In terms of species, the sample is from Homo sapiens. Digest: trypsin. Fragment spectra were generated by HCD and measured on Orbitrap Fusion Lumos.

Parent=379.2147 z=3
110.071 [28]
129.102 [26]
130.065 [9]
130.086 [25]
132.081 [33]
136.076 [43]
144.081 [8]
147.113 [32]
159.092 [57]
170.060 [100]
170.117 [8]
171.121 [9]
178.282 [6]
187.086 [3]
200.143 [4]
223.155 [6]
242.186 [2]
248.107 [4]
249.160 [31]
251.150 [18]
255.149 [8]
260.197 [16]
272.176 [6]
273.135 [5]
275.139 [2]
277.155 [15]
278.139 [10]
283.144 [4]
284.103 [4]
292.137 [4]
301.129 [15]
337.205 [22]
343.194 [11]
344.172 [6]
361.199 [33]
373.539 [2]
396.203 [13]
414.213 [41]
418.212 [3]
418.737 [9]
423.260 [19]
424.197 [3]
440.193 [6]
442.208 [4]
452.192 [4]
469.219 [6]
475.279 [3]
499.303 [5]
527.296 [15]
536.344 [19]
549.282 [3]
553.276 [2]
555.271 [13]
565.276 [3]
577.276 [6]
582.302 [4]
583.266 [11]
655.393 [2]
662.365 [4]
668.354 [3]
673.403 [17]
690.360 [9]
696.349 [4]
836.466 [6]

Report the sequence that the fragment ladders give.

The uncharged mass of the precursor at m/z 379.2147 (3+) is 1134.622 Da.

y ions: C-terminus first, starting mass water plus a proton (19.018):
y1 147.113: +128.095 = K
y2 260.197: +113.084 = L/I
y3 423.260: +163.063 = Y
y4 536.344: +113.084 = L/I
y5 673.403: +137.059 = H
y6 836.466: +163.063 = Y
The gap from the last y ion to the whole peptide (MH+) is 299.16, which corresponds to possibly L/I + W (order not shown)

So far the sequence reads [299.16]YHLYLK, with masses in place of the unread parts. Each L may be isoleucine.

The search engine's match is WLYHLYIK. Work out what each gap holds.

- WL: calculated 299.163, observed 299.16
Peptide mass: 1134.623 Da (calculated).

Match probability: 0.99
Fragment annotation:
* 110.071 = Imm-H
* 129.102 = y1-H2O
* 130.086 = y1-NH3
* 136.076 = Imm-Y
* 147.113 = y1
* 159.092 = Imm-W
* 242.186 = y2-H2O
* 260.197 = y2
* 272.176 = a2
* 337.205 = y5²⁺
* 373.539 = precursor-NH3³⁺
* 414.213 = int. LYH
* 418.737 = y6²⁺
* 423.260 = y3
* 475.279 = y7²⁺
* 527.296 = int. LYHL
* 536.344 = y4
* 577.276 = int. YHLY
* 673.403 = y5
* 836.466 = y6